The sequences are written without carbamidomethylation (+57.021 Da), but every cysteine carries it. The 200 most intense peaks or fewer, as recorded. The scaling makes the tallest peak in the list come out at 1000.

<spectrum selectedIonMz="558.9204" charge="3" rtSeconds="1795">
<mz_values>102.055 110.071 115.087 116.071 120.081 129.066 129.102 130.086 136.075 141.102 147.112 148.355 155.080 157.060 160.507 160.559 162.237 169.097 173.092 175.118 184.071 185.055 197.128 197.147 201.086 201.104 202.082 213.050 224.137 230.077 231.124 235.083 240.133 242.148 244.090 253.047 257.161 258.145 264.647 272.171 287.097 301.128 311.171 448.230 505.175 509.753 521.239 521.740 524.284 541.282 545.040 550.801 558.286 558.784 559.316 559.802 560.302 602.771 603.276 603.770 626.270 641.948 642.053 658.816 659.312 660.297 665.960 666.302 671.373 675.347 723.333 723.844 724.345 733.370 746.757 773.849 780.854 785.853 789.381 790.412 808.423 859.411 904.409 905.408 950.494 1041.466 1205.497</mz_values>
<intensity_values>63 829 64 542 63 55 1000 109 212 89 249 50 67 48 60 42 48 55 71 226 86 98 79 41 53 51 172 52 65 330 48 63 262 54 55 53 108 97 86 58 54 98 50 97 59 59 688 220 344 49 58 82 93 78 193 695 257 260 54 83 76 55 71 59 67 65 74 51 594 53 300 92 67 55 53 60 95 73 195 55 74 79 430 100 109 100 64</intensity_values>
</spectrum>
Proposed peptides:
  NDGALYHN(+0.98)NEEKNR, 0.98
Modified residues: deamidation on N8; Molecular formula: C68H103N23O27; Mass error: -0.0 ppm; Share of listed intensity explained: 37%; Bond coverage: 10 of 13; Protein: SPRY domain-containing protein 7 (SPRYD7, Q5W111); Location: 104-117; Residues the ladder does not order: E10-N13
Labelled peaks:
  102.055 imm. E
  110.071 imm. H
  136.075 imm. Y
  175.118 y1
  202.082 a2
  213.050 b2-NH3
  230.077 b2
  242.148 int. GAL
  264.647 y4-H2O(2+)
  287.097 b3
  521.239 y8(2+)
  521.740 y8(2+) isotope
  602.771 y9(2+)
  603.276 y9(2+) isotope
  659.312 y10(2+)
  675.347 y5
  723.333 y12(2+)
  780.854 y13(2+)
  789.381 y6
  904.409 y7
  905.408 y7 isotope
  1041.466 y8

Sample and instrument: The sample was sourced from Homo sapiens. The sample: material: ejaculated spermatozoa. Digestion protease: trypsin. Dissociation method: HCD.